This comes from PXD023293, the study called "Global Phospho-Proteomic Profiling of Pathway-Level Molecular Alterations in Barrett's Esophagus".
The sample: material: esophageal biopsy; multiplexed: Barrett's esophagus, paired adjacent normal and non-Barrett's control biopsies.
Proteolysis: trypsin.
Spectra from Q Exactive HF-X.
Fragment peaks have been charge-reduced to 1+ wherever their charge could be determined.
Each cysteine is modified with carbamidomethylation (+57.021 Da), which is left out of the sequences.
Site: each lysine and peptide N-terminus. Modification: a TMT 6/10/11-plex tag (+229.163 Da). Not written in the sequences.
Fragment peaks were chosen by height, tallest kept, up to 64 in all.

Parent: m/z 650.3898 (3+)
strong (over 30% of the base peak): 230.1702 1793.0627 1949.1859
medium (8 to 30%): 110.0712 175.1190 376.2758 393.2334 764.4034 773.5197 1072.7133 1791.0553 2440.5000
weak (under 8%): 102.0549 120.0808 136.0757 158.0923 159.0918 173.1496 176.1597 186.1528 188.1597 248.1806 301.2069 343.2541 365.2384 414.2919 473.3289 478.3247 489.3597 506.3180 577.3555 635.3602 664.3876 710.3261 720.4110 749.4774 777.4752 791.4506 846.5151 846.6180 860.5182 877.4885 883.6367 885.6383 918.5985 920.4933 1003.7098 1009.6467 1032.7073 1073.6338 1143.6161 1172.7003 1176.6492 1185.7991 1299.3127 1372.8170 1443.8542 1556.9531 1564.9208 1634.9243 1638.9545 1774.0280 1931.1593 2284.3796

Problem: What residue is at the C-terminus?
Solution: Arginine [R].

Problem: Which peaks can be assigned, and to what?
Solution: 136.0757: immonium Y | 158.0923: y1-NH3 | 175.1190: y1 | 230.1702: cleaved tag | 365.2384: a1 | 393.2334: b1 | 478.3247: a2 | 506.3180: b2 | 577.3555: b3 | 664.3876: b4 | 749.4774: a5 | 773.5197: y5 | 777.4752: b5 | 1073.6338: y8 | 1172.7003: y9 | 1176.6492: b9 | 1372.8170: y11 | 1443.8542: y12 | 1556.9531: y13

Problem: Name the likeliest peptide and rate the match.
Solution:
1. YIASLVNADKLAGR (99%)